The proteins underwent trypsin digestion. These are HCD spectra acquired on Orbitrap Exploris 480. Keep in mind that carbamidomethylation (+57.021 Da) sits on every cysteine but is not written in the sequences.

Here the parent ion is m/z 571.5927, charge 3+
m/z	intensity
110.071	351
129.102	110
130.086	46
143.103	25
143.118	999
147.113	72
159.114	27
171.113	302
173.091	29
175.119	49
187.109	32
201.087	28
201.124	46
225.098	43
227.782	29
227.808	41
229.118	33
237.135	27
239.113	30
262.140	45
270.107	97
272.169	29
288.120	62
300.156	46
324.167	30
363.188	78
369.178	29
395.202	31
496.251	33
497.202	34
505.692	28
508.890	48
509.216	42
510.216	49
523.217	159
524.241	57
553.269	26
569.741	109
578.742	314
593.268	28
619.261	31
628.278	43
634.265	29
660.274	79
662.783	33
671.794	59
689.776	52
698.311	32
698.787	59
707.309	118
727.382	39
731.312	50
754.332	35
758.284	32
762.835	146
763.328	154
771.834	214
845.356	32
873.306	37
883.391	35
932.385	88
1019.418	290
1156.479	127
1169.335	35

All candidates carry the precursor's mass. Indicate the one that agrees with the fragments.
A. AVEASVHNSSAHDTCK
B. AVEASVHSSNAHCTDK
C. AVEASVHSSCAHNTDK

B, namely AVEASVHSSNAHCTDK. The number of matched b and y ions is 14 for A, 18 for B and 15 for C.

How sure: 0.99
Fragment matches:
| m/z | ion |
|---|---|
| 143.118 | a2 |
| 110.071 | immonium H |
| 578.742 | y10²⁺ |
| 171.113 | b2 |
| 1019.418 | y9 |
| 771.834 | y14²⁺ |
| 523.217 | y4 |
| 763.328 | y14-NH3²⁺ |
| 762.835 | y14-H2O²⁺ |
| 1156.479 | y10 |
| 707.309 | y13²⁺ |
| 129.102 | y1-H2O |
| 569.741 | y10-H2O²⁺ |
| 270.107 | EAS-H2O internal |
| 932.385 | y8 |
| 660.274 | y5 |
| 363.188 | y3 |
| 147.113 | y1 |
| 288.120 | EAS internal |
| 671.794 | y12²⁺ |
| 731.312 | y6 |
| 510.216 | y9²⁺ |
| 201.124 | VE-CO internal |
| 300.156 | b3 |
| 130.086 | y1-NH3 |
| 262.140 | y2 |
| 225.098 | HS internal |
| 628.278 | y11²⁺ |
| 229.118 | VE internal |
| 662.783 | y12-H2O²⁺ |
| 845.356 | y7 |
| 187.109 | SV internal |
| 698.311 | y13-H2O²⁺ |
| 395.202 | ASVH internal |
| 324.167 | SVH internal |
| 173.091 | y3-H2O²⁺ |
| 201.087 | EA internal |
| 159.114 | SV-CO internal |
| 237.135 | VH internal |